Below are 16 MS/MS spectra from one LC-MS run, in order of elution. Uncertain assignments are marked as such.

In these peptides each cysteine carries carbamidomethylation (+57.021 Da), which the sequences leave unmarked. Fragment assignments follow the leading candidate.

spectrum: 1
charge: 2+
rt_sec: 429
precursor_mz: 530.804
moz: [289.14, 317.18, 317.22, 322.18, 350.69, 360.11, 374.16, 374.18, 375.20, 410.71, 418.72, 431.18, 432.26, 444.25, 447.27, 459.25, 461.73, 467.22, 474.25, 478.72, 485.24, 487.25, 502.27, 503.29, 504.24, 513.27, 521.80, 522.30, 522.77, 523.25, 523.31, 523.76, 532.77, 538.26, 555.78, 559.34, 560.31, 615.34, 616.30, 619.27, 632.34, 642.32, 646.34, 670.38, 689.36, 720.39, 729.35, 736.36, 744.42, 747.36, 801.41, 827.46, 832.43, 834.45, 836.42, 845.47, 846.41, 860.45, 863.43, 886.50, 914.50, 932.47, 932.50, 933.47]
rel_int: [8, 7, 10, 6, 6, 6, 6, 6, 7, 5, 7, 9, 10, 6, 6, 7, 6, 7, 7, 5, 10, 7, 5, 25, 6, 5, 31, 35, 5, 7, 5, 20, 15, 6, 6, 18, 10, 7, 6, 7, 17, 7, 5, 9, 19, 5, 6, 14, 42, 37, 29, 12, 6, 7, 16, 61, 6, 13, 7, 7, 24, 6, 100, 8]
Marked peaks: y3 +GLK 317.22, y5 +IE 559.34, y7 +GQ 744.42, y8 +T 845.47, y9 +S 932.50, b3 +KST 317.18, b5 +GQ 502.27, b6 +I 615.34, b8 +EG 801.41, b9 +L 914.50, y6-NH3 670.38, y8-H2O 827.46, b5-NH3 485.24, a9 886.50, precursor-H2O^2 521.80, precursor-NH3^2 522.30
Sequence: KSTGQIEGLK
Match confidence: near certain, 99%
Modified residues: none
Probable second peptide in the scan: DSLDEAERK [z=2] - b4 431.18, y3 432.26, y4 503.29, y5 632.34, y6 747.36, y7 860.45

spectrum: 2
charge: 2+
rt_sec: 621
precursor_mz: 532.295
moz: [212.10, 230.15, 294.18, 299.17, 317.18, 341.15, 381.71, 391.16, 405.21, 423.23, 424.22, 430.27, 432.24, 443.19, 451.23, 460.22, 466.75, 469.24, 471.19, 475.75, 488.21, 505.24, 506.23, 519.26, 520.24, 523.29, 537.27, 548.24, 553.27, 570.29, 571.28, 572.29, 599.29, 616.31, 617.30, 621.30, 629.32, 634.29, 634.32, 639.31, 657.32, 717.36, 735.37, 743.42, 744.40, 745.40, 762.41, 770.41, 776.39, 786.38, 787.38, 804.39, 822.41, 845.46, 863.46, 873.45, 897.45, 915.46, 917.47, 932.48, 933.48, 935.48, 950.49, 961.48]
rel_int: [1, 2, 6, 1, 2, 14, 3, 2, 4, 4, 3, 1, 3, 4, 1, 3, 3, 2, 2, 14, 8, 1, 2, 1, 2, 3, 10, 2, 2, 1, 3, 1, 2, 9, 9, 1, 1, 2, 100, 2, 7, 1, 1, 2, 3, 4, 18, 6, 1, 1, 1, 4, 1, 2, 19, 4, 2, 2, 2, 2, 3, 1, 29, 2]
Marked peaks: y2 +FK 294.18, y3 +E 423.23, y4 +N 537.27, y5 +P 634.32, y6 +K 762.41, y6^2 381.71, y7 +T 863.46, y7^2 432.24, y8 +S 950.49, y8^2 475.75, b4 430.27, b7 +PNE 770.41, b8 +F 917.47, y3-H2O 405.21, y4-NH3 520.24, y5-H2O 616.31, y5-NH3 617.30, y6-H2O 744.40, y7-H2O 845.46, y8-H2O 932.48, y8-H2O^2 466.75, precursor-H2O^2 523.29, PN internal 212.10, TK internal 230.15, STK-H2O internal 299.17, STK internal 317.18, PNE internal 341.15, NEF internal 391.16, KPNE internal 469.24, PNEF internal 488.21
Sequence: ISTKPNEFK
Match confidence: near certain, 99%
Modified residues: none

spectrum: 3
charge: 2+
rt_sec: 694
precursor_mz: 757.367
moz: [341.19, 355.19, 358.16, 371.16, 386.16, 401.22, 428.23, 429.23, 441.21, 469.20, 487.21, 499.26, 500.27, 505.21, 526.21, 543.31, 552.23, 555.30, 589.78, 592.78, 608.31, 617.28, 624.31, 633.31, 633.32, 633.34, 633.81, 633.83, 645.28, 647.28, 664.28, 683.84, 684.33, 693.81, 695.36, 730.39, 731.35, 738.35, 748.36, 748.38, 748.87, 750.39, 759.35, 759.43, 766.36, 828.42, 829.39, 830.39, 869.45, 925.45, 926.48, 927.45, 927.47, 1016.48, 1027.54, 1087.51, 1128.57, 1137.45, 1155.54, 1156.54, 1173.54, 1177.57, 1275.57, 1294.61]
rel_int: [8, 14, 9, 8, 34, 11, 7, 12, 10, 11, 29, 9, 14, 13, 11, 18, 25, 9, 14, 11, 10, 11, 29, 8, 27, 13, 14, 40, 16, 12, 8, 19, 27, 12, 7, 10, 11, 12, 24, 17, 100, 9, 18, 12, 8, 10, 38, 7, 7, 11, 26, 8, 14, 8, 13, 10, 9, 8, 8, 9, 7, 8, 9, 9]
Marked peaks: y3 +HGK 341.19, y4 +S 428.23, y5 +A 499.26, y8 +LAW 869.45, y9 +G 926.48, y10 +T 1027.54, y11 +T 1128.57, y12^2 +H 633.32, b3 +(-17.03)-QHH 386.16, b4 +T 487.21, b6 +TG 645.28, b8 +LA 829.39, b11 +WAS 1173.54, b13^2 +HG 684.33, y12-H2O^2 624.31, b4-H2O 469.20, b7-NH3^2 371.16, b11-H2O 1155.54, b11-NH3 1156.54, b12-NH3^2 647.28, a3 358.16, a6 617.28, precursor-H2O^2 748.36, precursor-NH3^2 748.87, y12^2 M+1 633.83
Sequence: (-17.03)-QHHTTGLAWASHGK
Match confidence: near certain, 99%
Modified residues: cyclisation to pyroglutamate on the N-terminus

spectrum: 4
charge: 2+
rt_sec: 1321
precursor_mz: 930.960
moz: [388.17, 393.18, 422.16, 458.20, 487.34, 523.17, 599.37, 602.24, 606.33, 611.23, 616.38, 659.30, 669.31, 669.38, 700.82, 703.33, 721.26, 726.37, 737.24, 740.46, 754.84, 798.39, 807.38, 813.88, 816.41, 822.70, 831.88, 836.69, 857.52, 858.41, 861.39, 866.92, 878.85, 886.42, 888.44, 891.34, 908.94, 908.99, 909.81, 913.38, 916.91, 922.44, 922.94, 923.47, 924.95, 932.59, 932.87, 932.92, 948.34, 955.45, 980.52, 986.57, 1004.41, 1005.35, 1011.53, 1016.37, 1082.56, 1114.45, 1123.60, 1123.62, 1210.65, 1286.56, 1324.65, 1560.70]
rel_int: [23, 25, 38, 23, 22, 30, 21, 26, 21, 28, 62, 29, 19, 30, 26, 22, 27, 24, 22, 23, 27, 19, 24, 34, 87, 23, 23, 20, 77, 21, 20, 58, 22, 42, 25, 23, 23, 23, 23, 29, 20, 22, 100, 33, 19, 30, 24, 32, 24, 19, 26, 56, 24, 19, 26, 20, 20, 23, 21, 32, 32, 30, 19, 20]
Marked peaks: y4 487.34, y5 +E 616.38, y7 +QI 857.52, y8 +E 986.57, y9 +H 1123.62, y10 +S 1210.65, y13^2 +YEE 816.41, b3 +TQY 393.18, b8 1004.41, y12-NH3^2 726.37, b6-NH3 721.26, b9-H2O 1114.45, precursor-NH3^2 922.44
Sequence: TQYEESHEQIEALRK
Match confidence: near certain, 99%
Modified residues: none

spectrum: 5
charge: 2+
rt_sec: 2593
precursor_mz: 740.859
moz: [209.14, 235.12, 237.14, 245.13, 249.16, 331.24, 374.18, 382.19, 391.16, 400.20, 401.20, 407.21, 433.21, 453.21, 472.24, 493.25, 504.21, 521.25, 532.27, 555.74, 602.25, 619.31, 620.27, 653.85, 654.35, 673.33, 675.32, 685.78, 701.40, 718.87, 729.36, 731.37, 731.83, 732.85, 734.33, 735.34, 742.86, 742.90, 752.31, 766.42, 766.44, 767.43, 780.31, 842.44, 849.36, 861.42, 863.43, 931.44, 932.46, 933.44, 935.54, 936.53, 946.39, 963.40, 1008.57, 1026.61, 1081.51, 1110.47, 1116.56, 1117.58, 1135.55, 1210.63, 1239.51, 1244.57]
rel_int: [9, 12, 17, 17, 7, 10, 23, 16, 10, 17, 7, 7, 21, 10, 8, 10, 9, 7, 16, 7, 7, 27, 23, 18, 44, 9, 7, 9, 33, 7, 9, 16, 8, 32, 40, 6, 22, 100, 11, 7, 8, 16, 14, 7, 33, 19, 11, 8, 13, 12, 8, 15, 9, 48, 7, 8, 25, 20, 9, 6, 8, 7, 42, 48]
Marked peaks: y3 +ALK 331.24, y6 +PSW 701.40, y7 +C 861.42, y9 +GY 1081.51, y10 +Y 1244.57, b2 +HV 237.14, b3 +Y 400.20, b5 +GY 620.27, b6 +C 780.31, b3-H2O 382.19, b8-H2O 946.39, b10-H2O^2 602.25, a2 209.14
Sequence: HVYGYCPSWALK
Match confidence: very likely, 90%
Modified residues: only the fixed ones

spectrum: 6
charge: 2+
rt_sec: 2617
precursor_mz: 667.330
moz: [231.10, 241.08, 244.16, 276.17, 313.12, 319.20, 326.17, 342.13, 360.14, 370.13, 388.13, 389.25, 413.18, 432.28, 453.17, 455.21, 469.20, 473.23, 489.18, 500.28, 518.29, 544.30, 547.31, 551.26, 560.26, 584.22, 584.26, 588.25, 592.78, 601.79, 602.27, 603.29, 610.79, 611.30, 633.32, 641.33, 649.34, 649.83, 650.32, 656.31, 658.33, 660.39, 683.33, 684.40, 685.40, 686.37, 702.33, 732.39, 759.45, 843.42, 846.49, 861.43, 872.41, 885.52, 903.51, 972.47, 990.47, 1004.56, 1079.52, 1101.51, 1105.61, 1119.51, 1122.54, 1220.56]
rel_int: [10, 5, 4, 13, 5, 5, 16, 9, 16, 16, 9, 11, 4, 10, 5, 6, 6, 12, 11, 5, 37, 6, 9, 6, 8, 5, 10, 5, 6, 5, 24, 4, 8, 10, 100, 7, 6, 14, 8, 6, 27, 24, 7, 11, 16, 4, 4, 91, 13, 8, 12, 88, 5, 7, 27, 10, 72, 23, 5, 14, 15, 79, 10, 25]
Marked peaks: y2 +TR 276.17, y3 +L 389.25, y4 +E 518.29, y5 +D 633.32, y6 +V 732.39, y7 +E 861.43, y8 +E 990.47, y9 +E 1119.51, y9^2 560.26, y10 +T 1220.56, y10^2 610.79, b4 473.23, b5 +E 602.27, y4-H2O 500.28, y7-H2O 843.42, y8-H2O 972.47, y9-H2O 1101.51, y9-H2O^2 551.26, y10-H2O^2 601.79, b3-H2O 326.17, b4-H2O 455.21, b5-H2O 584.26, b6-H2O 683.33, precursor-H2O^2 658.33, TE internal 231.10, TEE-H2O internal 342.13, TEE internal 360.14, EEE-H2O internal 370.13, EEE internal 388.13, TEEE internal 489.18, y10^2 M+1 611.30
Sequence: LTEEEVDELTR
Match confidence: near certain, 99%
Modified residues: none

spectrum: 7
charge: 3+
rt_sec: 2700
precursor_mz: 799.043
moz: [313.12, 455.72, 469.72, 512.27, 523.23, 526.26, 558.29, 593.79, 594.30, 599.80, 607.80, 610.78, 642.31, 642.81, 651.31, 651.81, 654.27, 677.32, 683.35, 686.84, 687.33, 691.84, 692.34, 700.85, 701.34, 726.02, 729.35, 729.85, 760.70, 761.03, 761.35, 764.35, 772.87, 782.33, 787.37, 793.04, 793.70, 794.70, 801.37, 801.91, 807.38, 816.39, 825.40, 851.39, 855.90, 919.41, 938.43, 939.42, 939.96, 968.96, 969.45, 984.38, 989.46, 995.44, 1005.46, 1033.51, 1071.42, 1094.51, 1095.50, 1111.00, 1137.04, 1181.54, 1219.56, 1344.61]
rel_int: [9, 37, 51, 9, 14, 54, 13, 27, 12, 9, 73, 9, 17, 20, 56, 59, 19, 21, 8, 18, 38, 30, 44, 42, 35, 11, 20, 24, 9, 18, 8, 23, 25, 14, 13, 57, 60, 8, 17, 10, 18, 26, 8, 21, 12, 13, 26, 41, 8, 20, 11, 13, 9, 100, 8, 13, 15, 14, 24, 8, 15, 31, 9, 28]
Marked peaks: y5 677.32, y6 +S 764.35, y7 +S 851.39, y9 +GS 995.44, y10 +V 1094.51, y11 +S 1181.54, y12 +Y 1344.61, y16^2 919.41, y17^2 +V 968.96, y20^3 +SQK 760.70, b5 558.29, b6 +E 687.33, b7 +N 801.37, b8 +H 938.43, b8^2 469.72, b9^2 +I 526.26, b10^2 +Y 607.80, b11^2 +S 651.31, b12^2 +V 700.85, b13^2 +G 729.35, b14^2 +S 772.87, b15^2 +S 816.39, b18^2 +SMQ 989.46, b20^2 +GW 1111.00, b3-H2O 313.12, b9-H2O 1033.51, b11-H2O^2 642.31, b12-H2O^2 691.84, b12-NH3^2 692.34, b15-H2O^2 807.38, precursor-H2O^3 793.04, b11-H2O^2 M+1 642.81, b11^2 M+1 651.81, b13^2 M+1 729.85, y20^3 M+1 761.03
Sequence: DSQKVENHIYSVGSSSMQGWR
Match confidence: toss-up, 50%
Next best: DSQKVENHLYSVGSSSMQGWR [toss-up, 50%]

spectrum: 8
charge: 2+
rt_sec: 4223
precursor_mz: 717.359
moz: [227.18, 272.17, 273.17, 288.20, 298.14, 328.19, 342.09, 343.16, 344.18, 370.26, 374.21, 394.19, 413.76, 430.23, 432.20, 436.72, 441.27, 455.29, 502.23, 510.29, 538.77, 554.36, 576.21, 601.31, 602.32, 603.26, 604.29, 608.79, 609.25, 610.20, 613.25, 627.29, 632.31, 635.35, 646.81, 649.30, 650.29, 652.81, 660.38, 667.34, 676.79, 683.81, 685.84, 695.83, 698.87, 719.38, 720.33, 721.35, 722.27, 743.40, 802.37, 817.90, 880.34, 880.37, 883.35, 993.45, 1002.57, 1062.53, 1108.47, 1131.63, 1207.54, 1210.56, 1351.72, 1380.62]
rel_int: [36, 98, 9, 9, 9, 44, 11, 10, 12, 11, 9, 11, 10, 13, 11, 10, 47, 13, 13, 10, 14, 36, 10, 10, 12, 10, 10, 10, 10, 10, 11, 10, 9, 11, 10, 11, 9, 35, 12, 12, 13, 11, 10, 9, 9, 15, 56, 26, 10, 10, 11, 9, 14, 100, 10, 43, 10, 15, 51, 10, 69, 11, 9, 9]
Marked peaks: y2 +PR 272.17, y4 +DD 502.23, y5 +F 649.30, y6 +A 720.33, y7 +C 880.37, y8 +I 993.45, y9 +D 1108.47, y10 +V 1207.54, y10^2 604.29, b2 +II 227.18, b4 +VD 441.27, b5 +I 554.36, IVD internal 328.19
Sequence: IIVDICAFDDPR
Match confidence: near certain, 99%
Modified residues: only the fixed ones

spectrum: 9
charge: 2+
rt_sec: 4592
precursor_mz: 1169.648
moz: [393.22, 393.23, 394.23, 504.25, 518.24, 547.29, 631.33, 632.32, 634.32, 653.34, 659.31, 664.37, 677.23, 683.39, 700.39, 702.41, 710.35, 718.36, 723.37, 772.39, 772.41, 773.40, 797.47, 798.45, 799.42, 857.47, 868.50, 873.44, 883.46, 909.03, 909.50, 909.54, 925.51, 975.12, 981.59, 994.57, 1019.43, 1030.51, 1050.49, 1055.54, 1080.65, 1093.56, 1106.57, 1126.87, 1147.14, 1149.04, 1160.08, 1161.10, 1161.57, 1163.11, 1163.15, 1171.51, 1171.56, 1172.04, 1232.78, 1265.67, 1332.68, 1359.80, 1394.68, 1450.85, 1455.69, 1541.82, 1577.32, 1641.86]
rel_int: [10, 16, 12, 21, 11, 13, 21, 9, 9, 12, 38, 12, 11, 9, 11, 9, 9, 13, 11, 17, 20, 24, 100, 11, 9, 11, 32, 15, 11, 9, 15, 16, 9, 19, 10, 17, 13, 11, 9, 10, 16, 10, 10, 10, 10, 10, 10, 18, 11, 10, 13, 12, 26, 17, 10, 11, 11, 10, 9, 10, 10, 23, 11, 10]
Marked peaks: y3 +FAR 393.22, y7 797.47, y8 +A 868.50, y9 +I 981.59, y10 +V 1080.65, y17^2 909.03, b6 659.31, b7 +L 772.39, b8 +T 873.44, b15 1541.82, y6-NH3 683.39, b5-H2O 504.25
Sequence: YSTVAHLTNATVVIAPPPIFAR
Match confidence: very likely, 90%
Modified residues: none

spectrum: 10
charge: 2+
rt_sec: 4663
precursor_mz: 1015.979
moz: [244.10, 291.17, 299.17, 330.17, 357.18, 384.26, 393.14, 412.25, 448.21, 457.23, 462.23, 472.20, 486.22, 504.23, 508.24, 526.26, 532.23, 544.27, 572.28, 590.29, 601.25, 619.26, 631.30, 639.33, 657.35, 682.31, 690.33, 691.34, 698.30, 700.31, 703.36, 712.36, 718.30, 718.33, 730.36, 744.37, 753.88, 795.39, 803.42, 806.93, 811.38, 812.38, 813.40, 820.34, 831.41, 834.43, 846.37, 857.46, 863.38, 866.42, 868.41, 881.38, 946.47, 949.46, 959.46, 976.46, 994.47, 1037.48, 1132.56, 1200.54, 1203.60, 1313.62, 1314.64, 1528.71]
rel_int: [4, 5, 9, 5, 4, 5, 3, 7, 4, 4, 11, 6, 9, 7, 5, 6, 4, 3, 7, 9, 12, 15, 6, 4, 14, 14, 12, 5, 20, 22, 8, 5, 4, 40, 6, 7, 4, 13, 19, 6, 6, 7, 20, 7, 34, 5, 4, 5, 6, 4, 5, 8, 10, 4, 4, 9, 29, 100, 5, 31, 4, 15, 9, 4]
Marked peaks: y4 448.21, y6 +SY 698.30, y7 +L 811.38, y9 +PE 1037.48, y10 +Y 1200.54, y11 +I 1313.62, b5 504.23, b6 +D 619.26, b7 +V 718.33, b8 +I 831.41, b9 +Y 994.47, b3-H2O 244.10, b4-H2O 357.18, b5-H2O 486.22, b6-H2O 601.25, b7-H2O 700.31, b8-H2O 813.40, b9-H2O 976.46, a7 690.33, LEDV internal 457.23
Sequence: SSSLEDVIYPELSYDDAK
Match confidence: very likely, 90%
Modified residues: none

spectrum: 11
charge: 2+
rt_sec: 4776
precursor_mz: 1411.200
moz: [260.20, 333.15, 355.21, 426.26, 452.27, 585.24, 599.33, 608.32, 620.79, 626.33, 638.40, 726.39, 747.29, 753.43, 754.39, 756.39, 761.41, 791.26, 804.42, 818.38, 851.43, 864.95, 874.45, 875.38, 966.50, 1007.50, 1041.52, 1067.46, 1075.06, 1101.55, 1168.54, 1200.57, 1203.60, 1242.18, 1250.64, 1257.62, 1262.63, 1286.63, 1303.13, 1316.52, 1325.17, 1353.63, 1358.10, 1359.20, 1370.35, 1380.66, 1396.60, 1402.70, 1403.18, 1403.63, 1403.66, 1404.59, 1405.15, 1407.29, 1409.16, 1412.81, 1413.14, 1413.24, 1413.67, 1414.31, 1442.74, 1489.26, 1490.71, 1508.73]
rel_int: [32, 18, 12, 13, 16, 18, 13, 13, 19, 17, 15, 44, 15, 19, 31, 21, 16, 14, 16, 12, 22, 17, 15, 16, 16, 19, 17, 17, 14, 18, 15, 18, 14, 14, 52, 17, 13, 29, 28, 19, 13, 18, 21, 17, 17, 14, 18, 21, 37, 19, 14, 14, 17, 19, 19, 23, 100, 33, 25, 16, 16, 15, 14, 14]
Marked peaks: y3 +HAK 355.21, y6 +ILG 638.40, y7 +D 753.43, y12 1250.64, y14 +EE 1508.73, b5 626.33, b6 +Q 754.39, b7 +P 851.43, b9 +YW 1200.57, b11 +IE 1442.74, y14-H2O 1490.71, b5-H2O 608.32, a6 726.39, precursor-NH3^2 1402.70
Sequence: HLVEFQPYWIEEPTSPDDILGHAK
Match confidence: very likely, 90%
Modified residues: none

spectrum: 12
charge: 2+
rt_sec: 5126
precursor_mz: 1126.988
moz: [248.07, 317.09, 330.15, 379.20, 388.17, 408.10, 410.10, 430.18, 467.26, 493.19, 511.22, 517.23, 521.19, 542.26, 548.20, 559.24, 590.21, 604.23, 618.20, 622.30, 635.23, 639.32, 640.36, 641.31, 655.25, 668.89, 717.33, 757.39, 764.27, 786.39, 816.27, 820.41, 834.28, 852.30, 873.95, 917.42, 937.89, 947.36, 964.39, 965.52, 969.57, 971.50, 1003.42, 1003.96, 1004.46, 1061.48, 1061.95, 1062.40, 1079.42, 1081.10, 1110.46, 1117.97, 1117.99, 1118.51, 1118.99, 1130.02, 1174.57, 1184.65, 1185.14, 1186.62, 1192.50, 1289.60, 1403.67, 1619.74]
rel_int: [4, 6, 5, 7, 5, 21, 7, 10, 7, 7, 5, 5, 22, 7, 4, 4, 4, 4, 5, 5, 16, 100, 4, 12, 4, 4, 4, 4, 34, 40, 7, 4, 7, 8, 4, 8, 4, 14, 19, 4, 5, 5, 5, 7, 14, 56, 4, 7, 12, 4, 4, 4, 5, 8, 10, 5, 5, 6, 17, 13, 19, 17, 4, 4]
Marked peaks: y8 1004.46, y9 +G 1061.48, y10 +I 1174.57, y11 +D 1289.60, b2 +SC 248.07, b3 +C 408.10, b4 +I 521.19, b5 +N 635.23, b6 +E 764.27, b8 +SL 964.39, b9 +D 1079.42, b10 +I 1192.50, y4-NH3 511.22, b5-NH3 618.20, b7-NH3 834.28, b8-NH3 947.36, b9-NH3 1062.40, a4 493.19, precursor-H2O^2 1117.99, CIN internal 388.17
Sequence: SCCINESLDIGTMFPYM(+15.99)AK
Match confidence: likely, 65%
Next best: SCCINESLDIGTM(+15.99)FPYMAK [long shot, 30%]

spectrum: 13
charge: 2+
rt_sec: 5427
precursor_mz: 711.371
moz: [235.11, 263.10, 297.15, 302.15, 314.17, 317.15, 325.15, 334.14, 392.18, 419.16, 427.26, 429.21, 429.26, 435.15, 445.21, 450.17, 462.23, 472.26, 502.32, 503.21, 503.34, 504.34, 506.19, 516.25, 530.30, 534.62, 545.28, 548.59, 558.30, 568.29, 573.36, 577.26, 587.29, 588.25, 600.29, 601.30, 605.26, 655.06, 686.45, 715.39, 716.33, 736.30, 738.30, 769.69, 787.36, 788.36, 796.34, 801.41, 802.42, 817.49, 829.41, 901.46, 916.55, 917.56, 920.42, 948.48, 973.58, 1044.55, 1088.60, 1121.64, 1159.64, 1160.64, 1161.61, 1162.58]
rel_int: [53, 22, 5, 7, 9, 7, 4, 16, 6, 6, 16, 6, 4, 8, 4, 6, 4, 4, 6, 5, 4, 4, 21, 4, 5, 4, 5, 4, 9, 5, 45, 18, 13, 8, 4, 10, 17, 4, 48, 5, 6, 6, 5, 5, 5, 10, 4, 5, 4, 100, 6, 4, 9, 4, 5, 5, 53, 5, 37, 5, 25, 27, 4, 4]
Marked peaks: y4 502.32, y5 +A 573.36, y6 +I 686.45, y7 +M 817.49, y8 +V 916.55, y9 +G 973.58, y10 +D 1088.60, y11 +A 1159.64, b2 +DF 263.10, b3 +A 334.14, b5 +DG 506.19, b6 +V 605.26, b7 +M 736.30, b9 +IA 920.42, a2 235.11, a6 577.26, IAE internal 314.17, IAEL internal 427.26, MIAE internal 445.21, y11 M+1 1160.64
Sequence: DFADGVMIAELIK
Match confidence: near certain, 99%
Modified residues: none

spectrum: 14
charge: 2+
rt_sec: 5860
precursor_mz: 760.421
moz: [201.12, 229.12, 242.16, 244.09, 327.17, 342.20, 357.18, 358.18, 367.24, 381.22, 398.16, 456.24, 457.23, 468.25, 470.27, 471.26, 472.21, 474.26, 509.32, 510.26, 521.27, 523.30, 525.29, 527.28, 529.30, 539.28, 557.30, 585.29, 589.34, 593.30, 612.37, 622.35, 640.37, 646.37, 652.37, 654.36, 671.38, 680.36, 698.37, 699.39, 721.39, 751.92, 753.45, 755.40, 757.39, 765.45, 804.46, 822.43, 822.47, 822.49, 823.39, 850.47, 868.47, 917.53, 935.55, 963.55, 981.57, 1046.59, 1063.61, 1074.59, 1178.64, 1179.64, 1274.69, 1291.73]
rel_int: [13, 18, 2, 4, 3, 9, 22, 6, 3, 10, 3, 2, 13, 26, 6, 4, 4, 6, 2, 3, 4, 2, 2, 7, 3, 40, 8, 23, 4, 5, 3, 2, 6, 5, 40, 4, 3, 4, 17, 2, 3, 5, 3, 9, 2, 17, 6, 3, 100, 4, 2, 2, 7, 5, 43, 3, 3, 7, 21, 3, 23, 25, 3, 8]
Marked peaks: y3 +FSK 381.22, y4 +S 468.25, y5 +A 539.28, y6 +L 652.37, y7 +L 765.45, y8 +G 822.47, y9 +L 935.55, y10 +Q 1063.61, y11 +D 1178.64, y12 +L 1291.73, y12^2 646.37, b2 +DI 229.12, b3 +L 342.20, b4 +D 457.23, b5 +Q 585.29, b6 +L 698.37, b7 +G 755.40, b8 +L 868.47, b9 +L 981.57, y5-H2O 521.27, y8-H2O 804.46, y10-NH3 1046.59, y10-H2O^2 523.30, y12-NH3 1274.69, b6-H2O 680.36, b8-H2O 850.47, b9-H2O 963.55, a2 201.12, a5 557.30, LDQ internal 357.18, y11 M+1 1179.64
Sequence: DILDQLGLLASFSK
Match confidence: near certain, 99%
Modified residues: none

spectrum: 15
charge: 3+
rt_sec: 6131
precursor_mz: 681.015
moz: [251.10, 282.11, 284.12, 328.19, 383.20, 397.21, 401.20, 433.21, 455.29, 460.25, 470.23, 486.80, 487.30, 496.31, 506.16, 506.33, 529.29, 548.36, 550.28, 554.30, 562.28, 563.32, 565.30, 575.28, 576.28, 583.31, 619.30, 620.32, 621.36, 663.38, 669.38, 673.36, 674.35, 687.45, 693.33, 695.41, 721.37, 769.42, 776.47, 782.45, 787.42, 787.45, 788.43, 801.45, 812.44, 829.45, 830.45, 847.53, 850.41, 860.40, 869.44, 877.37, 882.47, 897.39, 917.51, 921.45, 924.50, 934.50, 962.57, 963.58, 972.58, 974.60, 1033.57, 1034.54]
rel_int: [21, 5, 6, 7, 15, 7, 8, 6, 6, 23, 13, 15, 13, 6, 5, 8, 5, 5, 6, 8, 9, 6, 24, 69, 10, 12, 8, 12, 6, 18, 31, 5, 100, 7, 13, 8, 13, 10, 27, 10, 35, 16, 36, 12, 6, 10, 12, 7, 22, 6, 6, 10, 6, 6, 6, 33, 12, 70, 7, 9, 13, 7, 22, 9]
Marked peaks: y4 460.25, y5 +D 575.28, y6 +V 674.35, y7 +L 787.42, y8 +F 934.50, y9 +V 1033.57, b6 693.33, y7-H2O 769.42, b8-H2O 877.37, a2 251.10, LVD internal 328.19, PAVDS internal 470.23, PAVDSI internal 583.31, y7 M+1 788.43
Sequence: DYFPAVDSIVFLVDAVDR
Match confidence: very likely, 90%
Modified residues: none

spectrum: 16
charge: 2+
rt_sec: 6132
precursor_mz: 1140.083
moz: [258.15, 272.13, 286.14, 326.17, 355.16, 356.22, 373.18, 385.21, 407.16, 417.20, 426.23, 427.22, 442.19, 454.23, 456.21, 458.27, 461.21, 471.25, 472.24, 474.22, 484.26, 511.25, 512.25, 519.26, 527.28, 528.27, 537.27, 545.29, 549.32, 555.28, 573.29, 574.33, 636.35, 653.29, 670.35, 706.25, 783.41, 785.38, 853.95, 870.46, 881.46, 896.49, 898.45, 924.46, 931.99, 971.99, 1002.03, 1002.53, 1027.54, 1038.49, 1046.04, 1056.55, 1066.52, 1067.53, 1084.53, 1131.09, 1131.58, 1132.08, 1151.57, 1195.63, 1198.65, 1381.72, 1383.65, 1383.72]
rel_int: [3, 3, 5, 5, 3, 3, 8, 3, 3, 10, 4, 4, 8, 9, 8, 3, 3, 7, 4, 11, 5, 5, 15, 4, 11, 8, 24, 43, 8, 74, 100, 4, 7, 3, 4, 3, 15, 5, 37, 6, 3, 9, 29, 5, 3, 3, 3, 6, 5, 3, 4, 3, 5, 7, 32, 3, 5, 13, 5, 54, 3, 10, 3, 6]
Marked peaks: y4 549.32, y5 +S 636.35, y6 +F 783.41, y7 +L 896.49, y8 +M 1027.54, y10 +PA 1195.63, y11 +W 1381.72, y14^2 +PDL 853.95, y16^2 +GV 931.99, y18^2 +LD 1046.04, b4 417.20, b5 +G 474.22, b6 +V 573.29, b7 +P 670.35, b8 +D 785.38, b9 +L 898.45, b10 +W 1084.53, b13 +PAM 1383.65, b5-H2O 456.21, b6-H2O 555.28, b10-H2O 1066.52, a6 545.29, a9 870.46, a10 1056.55, precursor-H2O^2 1131.09, precursor-NH3^2 1131.58, DGV internal 272.13, LDG internal 286.14, PDL internal 326.17, SLDG internal 373.18, LDGV internal 385.21, PDLW internal 512.25, b10-H2O M+1 1067.53, precursor-NH3^2 M+1 1132.08
Sequence: TSLDGVPDLWPAMLFSNIFR
Match confidence: near certain, 99%
Modified residues: none

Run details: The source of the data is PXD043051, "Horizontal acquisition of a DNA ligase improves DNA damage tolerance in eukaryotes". The sample was taken from Adineta vaga. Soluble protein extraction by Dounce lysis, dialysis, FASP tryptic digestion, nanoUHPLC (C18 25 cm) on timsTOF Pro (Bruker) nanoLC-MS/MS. Conditions of this sample: material: whole animal soluble protein extract. The digesting enzyme was trypsin. Which instrument? timsTOF Pro.